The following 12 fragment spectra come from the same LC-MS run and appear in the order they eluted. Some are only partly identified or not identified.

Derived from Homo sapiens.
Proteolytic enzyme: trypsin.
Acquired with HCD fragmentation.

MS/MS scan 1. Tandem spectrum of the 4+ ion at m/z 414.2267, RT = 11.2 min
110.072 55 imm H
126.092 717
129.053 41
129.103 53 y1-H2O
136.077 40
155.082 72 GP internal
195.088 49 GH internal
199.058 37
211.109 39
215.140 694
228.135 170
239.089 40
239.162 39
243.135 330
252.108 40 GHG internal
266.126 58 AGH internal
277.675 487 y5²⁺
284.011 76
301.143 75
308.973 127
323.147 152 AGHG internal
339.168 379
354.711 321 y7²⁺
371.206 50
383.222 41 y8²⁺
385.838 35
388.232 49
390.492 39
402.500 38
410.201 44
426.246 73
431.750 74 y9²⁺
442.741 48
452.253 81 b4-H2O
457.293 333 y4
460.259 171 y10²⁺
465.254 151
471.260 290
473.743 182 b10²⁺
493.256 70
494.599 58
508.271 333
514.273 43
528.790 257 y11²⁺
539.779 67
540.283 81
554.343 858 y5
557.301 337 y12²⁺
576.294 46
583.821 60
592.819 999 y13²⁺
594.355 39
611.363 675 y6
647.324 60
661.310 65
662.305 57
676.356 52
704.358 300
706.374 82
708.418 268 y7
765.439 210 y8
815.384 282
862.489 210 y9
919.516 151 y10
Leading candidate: (ac)-LEGKAGHGPGPGPGRPK, probability 80%; or LEGK(ac)AGHGPGPGPGRPK, probability 20%
Protein's organism: Homo sapiens

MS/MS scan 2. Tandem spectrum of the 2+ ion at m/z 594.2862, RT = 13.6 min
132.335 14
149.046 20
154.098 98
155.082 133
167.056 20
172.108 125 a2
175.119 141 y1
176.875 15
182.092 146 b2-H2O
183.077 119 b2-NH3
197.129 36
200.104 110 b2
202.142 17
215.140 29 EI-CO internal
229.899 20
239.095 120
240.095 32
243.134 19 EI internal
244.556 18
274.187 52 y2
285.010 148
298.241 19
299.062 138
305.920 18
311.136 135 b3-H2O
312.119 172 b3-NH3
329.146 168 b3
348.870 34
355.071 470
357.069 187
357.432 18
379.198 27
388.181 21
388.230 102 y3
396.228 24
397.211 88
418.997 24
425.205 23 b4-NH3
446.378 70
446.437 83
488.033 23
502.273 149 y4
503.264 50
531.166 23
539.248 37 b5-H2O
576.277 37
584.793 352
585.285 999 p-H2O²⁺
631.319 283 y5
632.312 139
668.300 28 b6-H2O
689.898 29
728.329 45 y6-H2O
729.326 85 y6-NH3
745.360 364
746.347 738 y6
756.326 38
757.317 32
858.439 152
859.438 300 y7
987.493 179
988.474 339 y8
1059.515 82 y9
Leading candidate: QAEIN(deam)ENNVR, probability 90%; or QAEINEN(deam)NVR, probability 10%
Cleavages seen: 9 of 9
Protein's organism: Homo sapiens
Order not shown by the fragments: none

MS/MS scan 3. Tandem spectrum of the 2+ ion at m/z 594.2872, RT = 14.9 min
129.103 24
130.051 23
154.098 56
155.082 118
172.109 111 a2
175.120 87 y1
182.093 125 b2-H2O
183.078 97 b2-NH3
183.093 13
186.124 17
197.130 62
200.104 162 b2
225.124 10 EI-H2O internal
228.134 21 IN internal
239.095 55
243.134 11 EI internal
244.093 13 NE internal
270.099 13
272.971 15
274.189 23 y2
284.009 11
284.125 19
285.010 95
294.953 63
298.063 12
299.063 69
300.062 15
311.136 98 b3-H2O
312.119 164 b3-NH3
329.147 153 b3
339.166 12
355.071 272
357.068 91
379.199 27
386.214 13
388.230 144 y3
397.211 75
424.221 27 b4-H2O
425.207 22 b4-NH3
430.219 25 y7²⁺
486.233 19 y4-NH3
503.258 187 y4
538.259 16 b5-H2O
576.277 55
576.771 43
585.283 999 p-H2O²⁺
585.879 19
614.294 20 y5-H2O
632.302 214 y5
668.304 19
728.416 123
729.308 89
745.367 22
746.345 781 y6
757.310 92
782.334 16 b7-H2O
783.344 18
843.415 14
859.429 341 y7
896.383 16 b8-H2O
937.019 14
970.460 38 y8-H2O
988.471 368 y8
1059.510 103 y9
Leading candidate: QAEINEN(deam)NVR, probability 98%
Cleavages seen: 9 of 9
Protein's organism: Homo sapiens
Order not shown by the fragments: none

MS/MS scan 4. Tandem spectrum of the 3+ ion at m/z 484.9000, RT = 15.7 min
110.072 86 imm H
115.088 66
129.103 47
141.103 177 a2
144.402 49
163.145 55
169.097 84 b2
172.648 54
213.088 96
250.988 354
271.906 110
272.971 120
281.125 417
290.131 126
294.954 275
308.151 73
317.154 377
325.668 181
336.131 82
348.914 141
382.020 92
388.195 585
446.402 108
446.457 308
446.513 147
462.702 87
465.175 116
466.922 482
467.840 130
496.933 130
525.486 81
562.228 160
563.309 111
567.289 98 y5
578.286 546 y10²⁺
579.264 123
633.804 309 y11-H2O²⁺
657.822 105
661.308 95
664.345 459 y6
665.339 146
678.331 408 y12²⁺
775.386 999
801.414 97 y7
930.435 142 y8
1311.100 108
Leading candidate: PAQ(deam)PQEHPFASSR, probability 98%
Cleavages seen: 7 of 12
Protein's organism: Homo sapiens
Order not shown by the fragments: P4-Q5, F9-R13

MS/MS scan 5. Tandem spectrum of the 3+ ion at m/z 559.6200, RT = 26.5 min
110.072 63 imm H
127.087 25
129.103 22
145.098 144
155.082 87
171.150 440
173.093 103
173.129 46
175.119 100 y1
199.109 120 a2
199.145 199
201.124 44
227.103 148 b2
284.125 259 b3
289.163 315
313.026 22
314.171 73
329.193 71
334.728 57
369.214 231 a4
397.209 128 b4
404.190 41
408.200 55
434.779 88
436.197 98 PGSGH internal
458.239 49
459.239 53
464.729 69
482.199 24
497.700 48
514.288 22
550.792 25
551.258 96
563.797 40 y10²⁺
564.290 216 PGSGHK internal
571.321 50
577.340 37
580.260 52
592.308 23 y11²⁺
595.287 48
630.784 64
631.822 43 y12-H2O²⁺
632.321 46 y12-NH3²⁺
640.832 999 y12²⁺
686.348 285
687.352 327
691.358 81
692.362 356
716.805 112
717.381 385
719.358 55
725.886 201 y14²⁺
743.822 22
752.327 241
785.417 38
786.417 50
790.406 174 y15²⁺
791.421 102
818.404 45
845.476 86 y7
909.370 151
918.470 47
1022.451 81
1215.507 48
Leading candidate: PEGIPGSGHKPNSMLR, probability 90%
Cleavages seen: 8 of 15
Protein's organism: Homo sapiens
Order not shown by the fragments: S7-H9, K10-L15

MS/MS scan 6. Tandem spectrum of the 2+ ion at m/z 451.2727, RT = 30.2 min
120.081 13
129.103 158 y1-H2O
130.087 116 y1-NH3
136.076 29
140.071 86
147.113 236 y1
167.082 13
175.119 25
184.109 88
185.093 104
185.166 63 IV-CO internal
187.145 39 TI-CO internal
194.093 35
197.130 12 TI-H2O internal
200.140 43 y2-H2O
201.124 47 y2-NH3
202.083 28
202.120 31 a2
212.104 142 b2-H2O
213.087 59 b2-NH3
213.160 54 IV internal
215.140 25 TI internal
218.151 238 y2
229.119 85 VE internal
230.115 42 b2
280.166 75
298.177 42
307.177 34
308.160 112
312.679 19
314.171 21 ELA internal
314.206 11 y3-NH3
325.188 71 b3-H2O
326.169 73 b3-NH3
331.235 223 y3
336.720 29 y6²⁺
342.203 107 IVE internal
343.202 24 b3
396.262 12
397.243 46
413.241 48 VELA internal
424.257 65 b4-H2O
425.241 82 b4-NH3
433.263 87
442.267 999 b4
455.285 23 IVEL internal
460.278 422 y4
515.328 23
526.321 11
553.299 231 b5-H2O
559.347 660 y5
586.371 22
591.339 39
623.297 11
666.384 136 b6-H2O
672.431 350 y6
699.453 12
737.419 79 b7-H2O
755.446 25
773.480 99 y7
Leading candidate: QTIVELAK, probability 99%
Cleavages seen: 7 of 7
Protein's organism: Homo sapiens
Order not shown by the fragments: none

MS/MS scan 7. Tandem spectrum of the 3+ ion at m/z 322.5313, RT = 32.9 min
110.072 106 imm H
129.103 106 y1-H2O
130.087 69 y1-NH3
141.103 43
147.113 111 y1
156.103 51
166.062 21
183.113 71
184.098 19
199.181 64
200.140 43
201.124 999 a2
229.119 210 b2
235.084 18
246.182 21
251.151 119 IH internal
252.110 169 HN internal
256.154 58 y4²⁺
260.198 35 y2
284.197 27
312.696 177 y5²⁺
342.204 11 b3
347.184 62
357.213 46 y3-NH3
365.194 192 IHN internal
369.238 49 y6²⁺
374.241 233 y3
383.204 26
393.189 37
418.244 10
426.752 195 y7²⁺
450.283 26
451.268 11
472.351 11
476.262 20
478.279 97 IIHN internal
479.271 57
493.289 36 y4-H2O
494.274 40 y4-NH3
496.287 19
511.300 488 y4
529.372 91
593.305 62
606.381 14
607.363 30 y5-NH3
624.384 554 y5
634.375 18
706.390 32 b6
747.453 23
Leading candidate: IDIIHNLK, probability 99%
Cleavages seen: 7 of 7
Protein's organism: Homo sapiens
Order not shown by the fragments: none

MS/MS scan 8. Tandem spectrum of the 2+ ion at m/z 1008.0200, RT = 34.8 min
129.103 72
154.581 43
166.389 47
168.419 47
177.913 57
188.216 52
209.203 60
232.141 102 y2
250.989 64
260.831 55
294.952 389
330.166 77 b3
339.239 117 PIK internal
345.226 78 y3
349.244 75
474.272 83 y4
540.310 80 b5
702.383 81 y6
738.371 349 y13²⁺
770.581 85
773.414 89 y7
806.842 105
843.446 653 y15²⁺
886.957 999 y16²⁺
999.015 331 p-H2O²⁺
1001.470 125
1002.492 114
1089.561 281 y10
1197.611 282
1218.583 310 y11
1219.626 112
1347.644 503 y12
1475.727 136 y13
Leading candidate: LQ(deam)SPIKEENTTAVEEIGR, probability 99%
Cleavages seen: 11 of 17
Protein's organism: Homo sapiens
Order not shown by the fragments: L1-Q2, P4-I5, N9-T11, V13-E14, G17-R18

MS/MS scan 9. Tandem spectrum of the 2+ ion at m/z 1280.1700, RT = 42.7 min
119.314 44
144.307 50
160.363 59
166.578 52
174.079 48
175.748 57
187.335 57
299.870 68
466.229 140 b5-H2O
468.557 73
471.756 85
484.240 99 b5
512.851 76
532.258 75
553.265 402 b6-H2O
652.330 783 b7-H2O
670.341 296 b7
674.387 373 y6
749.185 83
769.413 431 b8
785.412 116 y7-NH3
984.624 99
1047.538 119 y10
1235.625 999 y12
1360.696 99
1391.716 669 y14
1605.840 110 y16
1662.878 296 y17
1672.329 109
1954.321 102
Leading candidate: (pyro)-QLTTGSVVQGTLGVSTSSAQGQQTLK, probability 90%
Cleavages seen: 9 of 25
Protein's organism: Homo sapiens
Order not shown by the fragments: Q1-G5, S6-V7, T11-L12, G13-V14, S15-T16, S17-Q20, G21-K26

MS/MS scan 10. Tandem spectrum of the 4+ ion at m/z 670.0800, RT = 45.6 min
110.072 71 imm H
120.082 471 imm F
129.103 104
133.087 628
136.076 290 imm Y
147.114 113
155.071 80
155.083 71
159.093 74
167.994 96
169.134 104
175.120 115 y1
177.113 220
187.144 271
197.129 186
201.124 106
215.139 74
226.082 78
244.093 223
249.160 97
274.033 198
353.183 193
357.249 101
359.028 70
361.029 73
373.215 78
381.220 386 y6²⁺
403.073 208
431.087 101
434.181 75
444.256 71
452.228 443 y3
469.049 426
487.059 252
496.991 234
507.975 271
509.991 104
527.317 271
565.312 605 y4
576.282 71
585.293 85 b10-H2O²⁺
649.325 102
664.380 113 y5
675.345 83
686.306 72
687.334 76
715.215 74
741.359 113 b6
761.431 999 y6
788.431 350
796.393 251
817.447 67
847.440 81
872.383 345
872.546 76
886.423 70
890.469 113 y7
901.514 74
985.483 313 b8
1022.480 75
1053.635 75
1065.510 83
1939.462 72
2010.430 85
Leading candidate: IFHDLDMLTTVQEENEPVIYNR at M+1, probability 35%; or IFHDLDMLTTVQEEN(deam)EPVIYNR, probability 25%; or IFHDLDMLTTVQ(deam)EENEPVIYNR, probability 25%
Protein's organism: Homo sapiens

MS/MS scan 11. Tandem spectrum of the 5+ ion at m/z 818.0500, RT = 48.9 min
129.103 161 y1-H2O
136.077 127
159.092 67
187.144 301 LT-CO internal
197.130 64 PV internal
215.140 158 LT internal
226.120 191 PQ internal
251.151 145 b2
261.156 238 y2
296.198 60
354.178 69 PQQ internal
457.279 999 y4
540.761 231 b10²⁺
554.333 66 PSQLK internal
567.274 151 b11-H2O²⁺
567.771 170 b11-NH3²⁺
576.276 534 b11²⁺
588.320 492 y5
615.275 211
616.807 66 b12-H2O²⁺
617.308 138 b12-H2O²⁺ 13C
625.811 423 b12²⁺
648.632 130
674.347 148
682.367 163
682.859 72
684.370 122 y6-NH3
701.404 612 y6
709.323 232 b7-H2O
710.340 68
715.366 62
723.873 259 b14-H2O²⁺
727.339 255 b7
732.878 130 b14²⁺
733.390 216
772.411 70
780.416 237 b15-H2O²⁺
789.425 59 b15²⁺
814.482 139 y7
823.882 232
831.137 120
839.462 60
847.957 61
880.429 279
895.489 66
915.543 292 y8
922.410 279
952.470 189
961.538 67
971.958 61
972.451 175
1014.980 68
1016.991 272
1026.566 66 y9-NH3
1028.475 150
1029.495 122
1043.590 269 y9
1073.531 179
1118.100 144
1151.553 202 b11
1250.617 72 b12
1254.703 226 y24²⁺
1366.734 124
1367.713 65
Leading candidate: IHSSQSSPQQAVLTIPSQLKPLSVNTSGGVQTILMPVNK at M+1, probability 90%
Cleavages seen: 14 of 38
Protein's organism: Homo sapiens
Order not shown by the fragments: I1-H2, S3-S7, P8-Q10, L13-T14, P16-V30, P36-V37, N38-K39

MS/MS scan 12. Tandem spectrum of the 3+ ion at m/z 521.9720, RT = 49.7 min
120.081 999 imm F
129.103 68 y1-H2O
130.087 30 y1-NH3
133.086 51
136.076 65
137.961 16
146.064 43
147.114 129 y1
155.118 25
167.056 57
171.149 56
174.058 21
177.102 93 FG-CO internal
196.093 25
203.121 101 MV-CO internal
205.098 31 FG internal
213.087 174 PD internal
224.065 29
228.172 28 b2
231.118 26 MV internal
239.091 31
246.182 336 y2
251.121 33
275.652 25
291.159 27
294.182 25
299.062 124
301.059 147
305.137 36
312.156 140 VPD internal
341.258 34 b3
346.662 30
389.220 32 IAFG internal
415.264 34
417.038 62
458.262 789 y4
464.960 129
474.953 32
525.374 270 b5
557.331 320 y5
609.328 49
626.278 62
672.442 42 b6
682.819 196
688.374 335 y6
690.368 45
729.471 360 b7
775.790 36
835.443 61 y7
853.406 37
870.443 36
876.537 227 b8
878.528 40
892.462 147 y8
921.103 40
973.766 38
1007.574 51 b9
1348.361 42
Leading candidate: KVIIAFGFMVPDVK, probability 99%
Cleavages seen: 10 of 13
Protein's organism: Homo sapiens
Order not shown by the fragments: K1-V2, I4-A5, P11-D12